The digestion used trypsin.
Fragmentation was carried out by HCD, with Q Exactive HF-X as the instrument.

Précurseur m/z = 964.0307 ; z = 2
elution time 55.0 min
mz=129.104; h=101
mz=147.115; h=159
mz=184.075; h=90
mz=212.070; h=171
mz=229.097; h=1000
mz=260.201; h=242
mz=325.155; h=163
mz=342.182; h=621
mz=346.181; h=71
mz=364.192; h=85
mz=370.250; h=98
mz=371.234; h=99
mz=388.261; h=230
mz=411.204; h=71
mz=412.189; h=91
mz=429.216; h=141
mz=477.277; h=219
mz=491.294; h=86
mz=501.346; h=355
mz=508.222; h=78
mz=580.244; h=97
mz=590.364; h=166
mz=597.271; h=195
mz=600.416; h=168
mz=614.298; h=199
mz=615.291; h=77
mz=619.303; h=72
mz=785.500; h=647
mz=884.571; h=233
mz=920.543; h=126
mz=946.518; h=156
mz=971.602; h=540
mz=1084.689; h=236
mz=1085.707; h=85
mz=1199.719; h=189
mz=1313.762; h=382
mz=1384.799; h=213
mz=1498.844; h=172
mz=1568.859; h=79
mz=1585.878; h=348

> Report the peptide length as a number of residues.
Peptide length = 18 residues.

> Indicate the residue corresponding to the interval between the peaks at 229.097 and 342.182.
It works out to 113.085, which fits leucine or isoleucine (L/I) (residue mass 113.084).

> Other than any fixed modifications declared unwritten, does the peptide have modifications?
No modifications to list.

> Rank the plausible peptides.
#1 NNLSNANDLSVGQVLQLK [99%]

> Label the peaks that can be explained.
| m/z | ion |
|---|---|
| 129.10 | y1-H2O |
| 147.12 | y1 |
| 212.07 | b2-NH3 |
| 229.10 | b2 |
| 260.20 | y2 |
| 325.16 | b3-NH3 |
| 342.18 | b3 |
| 370.25 | y3-H2O |
| 371.23 | y3-NH3 |
| 388.26 | y3 |
| 411.20 | b4-H2O |
| 412.19 | b4-NH3 |
| 429.22 | b4 |
| 501.35 | y4 |
| 597.27 | b6-NH3 |
| 600.42 | y5 |
| 614.30 | b6 |
| 785.50 | y7 |
| 884.57 | y8 |
| 971.60 | y9 |
| 1084.69 | y10 |
| 1199.72 | y11 |
| 1313.76 | y12 |
| 1384.80 | y13 |
| 1498.84 | y14 |
| 1568.86 | y15-NH3 |
| 1585.88 | y15 |